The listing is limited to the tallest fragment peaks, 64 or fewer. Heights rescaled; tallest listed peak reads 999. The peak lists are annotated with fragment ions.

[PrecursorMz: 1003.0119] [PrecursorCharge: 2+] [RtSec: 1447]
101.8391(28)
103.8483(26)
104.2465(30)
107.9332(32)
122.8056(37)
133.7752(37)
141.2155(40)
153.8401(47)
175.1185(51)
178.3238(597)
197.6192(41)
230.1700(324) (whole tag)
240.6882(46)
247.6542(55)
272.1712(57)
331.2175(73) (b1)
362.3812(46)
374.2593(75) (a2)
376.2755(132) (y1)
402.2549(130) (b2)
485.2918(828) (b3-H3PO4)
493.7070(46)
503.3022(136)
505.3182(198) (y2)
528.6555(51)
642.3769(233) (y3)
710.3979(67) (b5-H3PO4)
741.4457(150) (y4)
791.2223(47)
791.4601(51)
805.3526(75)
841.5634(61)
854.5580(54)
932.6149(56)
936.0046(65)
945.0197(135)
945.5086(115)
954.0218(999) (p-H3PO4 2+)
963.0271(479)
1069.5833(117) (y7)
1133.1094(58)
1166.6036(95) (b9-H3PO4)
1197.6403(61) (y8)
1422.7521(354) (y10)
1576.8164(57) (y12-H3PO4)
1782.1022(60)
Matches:
- [TMT6plex]-TAT[Phospho]PQQAQEVHEK[TMT6plex] | 99%
PTMs: a TMT 6/10/11-plex tag on the N-terminus, phosphorylation on T3 and a TMT 6/10/11-plex tag on K13
Formula: C77[13C]8H140N21[15N]2O30P
Matched intensity: 59%
Bond coverage: 9 of 12
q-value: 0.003
From protein: Triosephosphate isomerase (Tpi1, P17751)
Protein's organism: Mus musculus
Neutral mass: 2004.009 Da
Residues the ladder does not order: P4-Q5, A7-E9

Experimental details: The origin of the sample is Mus musculus. Recorded for this sample: strain: C57BL/6J; material: quadriceps muscle; extract: TiO2 phosphopeptide enrichment (acetyl-lysine flow-through); sex: male; mixed groups: young, aged, aged + Corylin, pooled reference. enzyme=trypsin. The instrument was Orbitrap Fusion Lumos.